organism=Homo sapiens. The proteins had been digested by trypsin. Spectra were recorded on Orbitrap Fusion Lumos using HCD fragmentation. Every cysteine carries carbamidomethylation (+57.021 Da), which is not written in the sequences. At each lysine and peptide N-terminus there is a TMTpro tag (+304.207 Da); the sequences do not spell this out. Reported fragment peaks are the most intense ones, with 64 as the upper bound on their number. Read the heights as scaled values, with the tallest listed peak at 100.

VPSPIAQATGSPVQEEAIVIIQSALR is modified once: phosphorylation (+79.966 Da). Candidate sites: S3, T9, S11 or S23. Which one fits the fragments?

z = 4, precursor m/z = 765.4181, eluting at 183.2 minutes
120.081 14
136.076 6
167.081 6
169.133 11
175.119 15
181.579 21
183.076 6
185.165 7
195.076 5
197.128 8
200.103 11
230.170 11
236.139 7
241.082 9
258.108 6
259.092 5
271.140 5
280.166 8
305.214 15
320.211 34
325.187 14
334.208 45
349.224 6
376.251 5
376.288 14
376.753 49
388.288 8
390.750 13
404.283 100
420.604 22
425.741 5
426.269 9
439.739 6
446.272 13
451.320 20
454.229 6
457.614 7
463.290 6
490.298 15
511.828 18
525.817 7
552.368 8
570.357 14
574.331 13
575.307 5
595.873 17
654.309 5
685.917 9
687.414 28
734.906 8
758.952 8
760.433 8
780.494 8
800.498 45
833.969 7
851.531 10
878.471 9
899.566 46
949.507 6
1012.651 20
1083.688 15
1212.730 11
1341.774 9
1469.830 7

The modification is located at S3, i.e. VPS(+79.97)PIAQATGSPVQEEAIVIIQSALR. The observation of b5 at 878.471 and b6 at 949.507 is consistent with S3 and inconsistent with T9. A fit to b5 at 878.471 and b6 at 949.507 is obtained with S3 and not with S11. There is a fit between y6 at 687.414, y7 at 800.498 and y8 at 899.566 and S3, and none between y6 at 687.414, y7 at 800.498 and y8 at 899.566 and S23.

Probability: 0.99
Fragment matches: int(PV-28) = 169.133, y1 = 175.119, int(PV) = 197.128, int(AQ) = 200.103, int(EE-18) = 241.082, int(QE) = 258.108, int(EE) = 259.092, int(AQA) = 271.140, whole tag = 305.214, int(PVQ) = 325.187, a1 = 376.288, b1 = 404.283, y4 = 446.272, int(PVQE) = 454.229, b3-98 = 570.357, y5 = 574.331, int(PVQEEA) = 654.309, y6 = 687.414, b5-98 = 780.494, y7 = 800.498, b6-98 = 851.531, b5 = 878.471, y8 = 899.566, b6 = 949.507, y9 = 1012.651, y10 = 1083.688, y11 = 1212.730, y12 = 1341.774, y13 = 1469.830